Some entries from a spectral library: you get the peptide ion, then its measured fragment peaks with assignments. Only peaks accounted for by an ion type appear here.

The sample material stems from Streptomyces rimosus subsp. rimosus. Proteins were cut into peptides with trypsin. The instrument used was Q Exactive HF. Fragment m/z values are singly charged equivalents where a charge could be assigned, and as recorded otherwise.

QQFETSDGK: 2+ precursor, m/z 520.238
74.061 10 imm. T
84.045 47 imm. E-H2O
84.082 46 imm. K-NH3
101.072 26 a1
102.056 11 imm. E
120.081 99 imm. F
129.103 85 y1-H2O
130.087 21 y1-NH3
147.113 49 y1
186.124 15 y2-H2O
204.135 100 y2
239.114 44 b2-H2O
240.098 60 b2-NH3
249.123 13 internal FE-CO
257.125 14 b2
277.119 22 internal FE
319.162 27 y3
387.171 18 b3-NH3
406.194 34 y4
489.231 9 y5-H2O
507.242 72 y5
515.225 7 b4-H2O
618.274 27 y6-H2O
636.284 44 y6
783.354 60 y7
818.332 20 b7-H2O
875.360 6 b8-H2O
Match probability: 0.99

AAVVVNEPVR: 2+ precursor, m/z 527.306
84.045 4 imm. E-H2O
102.056 4 imm. E
112.088 4 imm. R-NH3
115.087 16 a2
143.082 33 b2
143.118 5 internal AV-CO
158.093 4 y1-NH3
169.134 6 internal PV-CO
171.113 6 internal AV
171.150 31 internal VV-CO
175.120 29 y1
197.129 26 internal PV
199.145 17 internal VV
214.119 4 internal VN
242.151 56 b3
270.182 3 internal AVV
313.224 7 a4
341.220 16 b4
354.215 13 y3-NH3
371.241 27 y3
500.288 9 y4
597.301 4 y5-NH3
614.327 55 y5
696.372 4 y6-NH3
713.396 100 y6
812.464 76 y7
911.534 14 y8
Match probability: 0.99

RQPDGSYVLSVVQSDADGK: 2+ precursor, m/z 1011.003
147.113 21 y1
186.124 13 y2-H2O
204.135 92 y2
226.119 15 internal QP
285.168 21 b2
319.162 47 y3
390.200 46 y4
497.248 100 b4
505.226 23 y5
552.281 13 b10(2+)
592.259 66 y6
702.309 12 y7-H2O
703.288 24 y7-NH3
720.316 47 y7
804.365 18 b7
819.386 63 y8
875.438 19 a8
903.434 51 b8
1005.486 35 y10
1016.519 56 b9
1085.535 36 b10-H2O
1103.546 38 b10
1118.577 31 y11
1174.625 51 a11
1202.618 72 b11
1273.693 41 a12
1301.687 91 b12
1401.749 12 a13
1429.745 63 b13
1524.753 40 y15
1631.804 79 b15
1702.851 12 b16
1817.870 89 b17
Match probability: 0.99

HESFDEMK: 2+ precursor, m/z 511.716
84.045 4 imm. E-H2O
84.082 25 imm. K-NH3
102.056 9 imm. E
104.054 23 imm. M
110.072 100 imm. H
120.082 4 imm. F
129.103 34 y1-H2O
130.087 21 y1-NH3
147.113 37 y1
239.115 18 a2
245.077 4 internal DE
249.099 10 b2-H2O
267.109 33 b2
278.154 21 y2
389.185 8 y3-H2O
479.179 5 internal ESFD
616.237 18 b5
717.285 4 a6
745.280 17 b6
756.323 15 y6
885.366 10 y7
Match probability: 0.99

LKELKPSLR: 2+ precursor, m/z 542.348
84.082 60 imm. K-NH3
86.097 47 imm. L/I
112.088 13 imm. R-NH3
158.093 9 y1-NH3
175.120 71 y1
242.187 26 b2
371.233 24 b3
455.266 7 y4-NH3
600.385 28 y5
713.466 49 y6
824.503 24 y7-H2O
842.511 100 y7
970.607 50 y8
Match probability: 0.99